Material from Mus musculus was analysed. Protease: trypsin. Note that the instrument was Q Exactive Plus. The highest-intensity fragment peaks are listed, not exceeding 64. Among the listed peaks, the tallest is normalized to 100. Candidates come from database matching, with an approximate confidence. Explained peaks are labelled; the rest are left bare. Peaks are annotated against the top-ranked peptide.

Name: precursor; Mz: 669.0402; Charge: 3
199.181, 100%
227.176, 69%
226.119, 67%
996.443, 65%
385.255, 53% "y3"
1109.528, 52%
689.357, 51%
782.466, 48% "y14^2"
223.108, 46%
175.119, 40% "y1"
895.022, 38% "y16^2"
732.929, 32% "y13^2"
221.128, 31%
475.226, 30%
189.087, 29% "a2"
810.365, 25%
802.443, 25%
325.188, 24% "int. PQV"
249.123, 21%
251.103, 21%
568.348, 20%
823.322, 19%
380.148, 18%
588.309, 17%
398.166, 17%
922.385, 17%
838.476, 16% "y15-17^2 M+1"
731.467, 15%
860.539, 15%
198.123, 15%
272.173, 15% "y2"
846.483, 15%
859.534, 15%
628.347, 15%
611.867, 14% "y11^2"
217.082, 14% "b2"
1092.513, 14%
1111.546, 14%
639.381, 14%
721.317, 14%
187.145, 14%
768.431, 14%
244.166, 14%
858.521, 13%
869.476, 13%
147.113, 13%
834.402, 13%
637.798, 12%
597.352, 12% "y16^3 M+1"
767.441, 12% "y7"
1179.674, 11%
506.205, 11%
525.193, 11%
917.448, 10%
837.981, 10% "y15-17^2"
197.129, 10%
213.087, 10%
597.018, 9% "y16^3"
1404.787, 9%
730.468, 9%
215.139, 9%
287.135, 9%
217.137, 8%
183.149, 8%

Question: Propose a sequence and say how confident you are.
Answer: SEPQVEIIVSRPIGDIPR, 99%